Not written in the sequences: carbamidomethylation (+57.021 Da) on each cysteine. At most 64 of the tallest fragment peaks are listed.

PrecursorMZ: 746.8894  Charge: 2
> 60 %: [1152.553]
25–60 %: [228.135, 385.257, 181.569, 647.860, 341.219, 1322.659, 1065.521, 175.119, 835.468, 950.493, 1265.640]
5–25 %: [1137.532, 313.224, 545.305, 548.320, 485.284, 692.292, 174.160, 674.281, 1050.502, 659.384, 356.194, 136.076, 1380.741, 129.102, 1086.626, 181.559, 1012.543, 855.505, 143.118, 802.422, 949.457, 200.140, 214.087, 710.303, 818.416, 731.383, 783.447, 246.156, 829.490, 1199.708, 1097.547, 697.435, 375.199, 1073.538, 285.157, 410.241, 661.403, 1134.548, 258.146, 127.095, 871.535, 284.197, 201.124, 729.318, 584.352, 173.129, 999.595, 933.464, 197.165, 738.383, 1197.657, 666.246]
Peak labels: imm(Y) = 136.076, a1 = 143.118, internal IS-CO = 173.129, y1 = 175.119, a2 = 200.140, internal IS = 201.124, b2 = 228.135, internal GIS = 258.146, a3 = 313.224, b3 = 341.219, y3 = 385.257, b4-H2O = 410.241, y4 = 548.320, y5 = 661.403, y7 = 835.468, y8-NH3 = 933.464, y8 = 950.493, y9 = 1065.521, y10-H2O = 1134.548, y10 = 1152.553, y11 = 1265.640, y12 = 1322.659
ID: K(+42.01)GISDDSSLYPIR
Match confidence: very high
PTMs: acetylation on K1; Elemental formula: C65H105N17O23; Intensity explained: 51%; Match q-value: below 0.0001; Observed mass: 1491.764 Da

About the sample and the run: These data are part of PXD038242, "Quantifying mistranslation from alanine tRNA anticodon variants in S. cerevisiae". The sample originates from Saccharomyces cerevisiae. Recorded for this sample: material: cells; medium: medium lacking leucine and uracil. The proteins had been digested by trypsin. Note that the data were acquired on Orbitrap Eclipse with HCD fragmentation.